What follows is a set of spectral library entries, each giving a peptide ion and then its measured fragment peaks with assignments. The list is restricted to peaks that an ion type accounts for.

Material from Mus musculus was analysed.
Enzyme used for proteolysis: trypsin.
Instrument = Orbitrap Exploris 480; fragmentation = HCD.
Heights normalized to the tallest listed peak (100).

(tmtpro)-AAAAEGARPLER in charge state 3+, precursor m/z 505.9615
158.094|10 y1-NH3
175.120|100 y1
304.165|4 y2
305.217|8 cleaved tag
348.259|6 a1
376.255|14 b1
399.736|28 y7^2+
447.292|16 b2
497.276|10 y4-NH3
514.303|51 y4
518.330|31 b3
570.814|11 y11^2+
589.368|23 b4
653.379|8 y5-NH3
718.412|6 b5
775.434|5 b6
781.437|24 y7-NH3
798.463|6 y7
910.482|11 y8-NH3
981.519|12 y9-NH3
1052.556|16 y10-NH3
1123.595|14 y11-NH3
Match probability: 0.99

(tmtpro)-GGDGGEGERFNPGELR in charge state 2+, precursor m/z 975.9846
157.109|12 y1-H2O
158.093|9 y1-NH3
175.120|95 y1
288.204|100 y2
305.215|23 cleaved tag
419.259|13 b2
534.287|67 b3
571.322|40 y5
668.339|19 y6-NH3
685.366|11 y6
709.347|83 y13^2+
832.431|13 y7
963.437|16 b8
988.536|12 y8
1174.601|15 y10
1175.605|17 y10 iso1
Match probability: 0.99

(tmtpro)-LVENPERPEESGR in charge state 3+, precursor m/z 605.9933
157.110|7 y1-H2O
158.094|27 y1-NH3
175.120|55 y1
215.115|7 y2-NH3
302.148|6 y3-NH3
305.217|15 cleaved tag
319.175|50 y3
337.661|10 y6^2+
390.306|9 a1
415.713|24 y7^2+
418.302|44 b1
448.218|29 y4
517.372|30 b2
520.248|13 y9-NH3^2+
528.762|16 y9^2+
571.832|10 b7^2+
572.333|11 b7^2+ iso1
577.267|11 y5
585.783|42 y10^2+
600.324|6 precursor-NH3^3+
646.415|36 b3
656.303|8 y6-H2O
657.285|7 y6-NH3
674.315|96 y6
749.403|8 b10^2+
749.906|8 b10^2+ iso1
760.459|27 b4
813.390|14 y7-NH3
830.424|100 y7
942.434|6 y8-NH3
1039.489|34 y9-NH3
1040.493|40 y9-NH3 iso1
1056.516|13 y9
1153.530|11 y10-NH3
1282.573|15 y11-NH3
1283.578|19 y11-NH3 iso1
1381.649|11 y12-NH3
Match probability: 0.99

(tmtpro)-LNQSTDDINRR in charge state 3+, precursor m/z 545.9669
157.109|8 y1-H2O
158.093|13 y1-NH3
166.115|7 y2^2+
175.120|100 y1
243.111|11 internal NQ
279.679|73 y4^2+
305.216|39 cleaved tag
337.193|37 y5^2+
390.306|9 a1
394.707|6 y6^2+
418.301|45 b1
428.239|19 y3-NH3
499.266|7 internal DINR
504.350|6 a2
532.345|53 b2
540.291|7 precursor-NH3^3+
541.324|23 y4-NH3
552.777|6 y9^2+
558.351|27 y4
609.798|8 y10^2+
656.352|27 y5-NH3
660.404|14 b3
673.378|25 y5
731.388|7 b10^2+
771.379|24 y6-NH3
872.425|19 y7-NH3
889.455|7 y7
959.460|32 y8-NH3
1078.541|11 b7
1087.521|16 y9-NH3
1200.578|6 y10-H2O
1201.561|24 y10-NH3
Match probability: 0.99